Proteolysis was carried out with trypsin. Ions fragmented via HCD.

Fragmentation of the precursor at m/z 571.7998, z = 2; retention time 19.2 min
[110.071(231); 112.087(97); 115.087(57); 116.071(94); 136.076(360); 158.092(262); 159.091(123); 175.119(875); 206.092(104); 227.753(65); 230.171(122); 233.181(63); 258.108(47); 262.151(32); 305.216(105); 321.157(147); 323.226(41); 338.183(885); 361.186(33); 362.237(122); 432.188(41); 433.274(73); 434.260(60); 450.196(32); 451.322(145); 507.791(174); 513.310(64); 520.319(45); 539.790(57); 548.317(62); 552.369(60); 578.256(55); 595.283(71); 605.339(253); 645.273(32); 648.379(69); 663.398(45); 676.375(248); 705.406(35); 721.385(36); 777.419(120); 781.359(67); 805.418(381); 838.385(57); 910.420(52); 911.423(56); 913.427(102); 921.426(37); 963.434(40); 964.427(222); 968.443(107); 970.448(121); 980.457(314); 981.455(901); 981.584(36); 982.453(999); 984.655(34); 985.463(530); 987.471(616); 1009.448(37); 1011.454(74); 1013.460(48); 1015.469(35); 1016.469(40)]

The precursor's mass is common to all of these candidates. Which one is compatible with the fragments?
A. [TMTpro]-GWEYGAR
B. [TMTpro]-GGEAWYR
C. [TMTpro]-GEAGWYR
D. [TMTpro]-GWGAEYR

Option D. Matched fragment ions of the b and y series: 5 for A, 5 for B, 5 for C and 9 for D.

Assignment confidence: almost certain, 99%
Peaks accounted for: {"175.119": "y1", "338.183": "y2", "595.283": "y5", "781.359": "y6", "362.237": "b1", "548.317": "b2", "605.339": "b3", "676.375": "b4", "805.418": "b5", "158.092": "y1-NH3", "321.157": "y2-NH3", "450.196": "y3-NH3", "578.256": "y5-NH3", "520.319": "a2", "648.379": "a4", "777.419": "a5", "258.108": "int. GAE", "112.087": "immonium R-NH3", "136.076": "immonium Y", "159.091": "immonium W", "305.216": "whole tag"}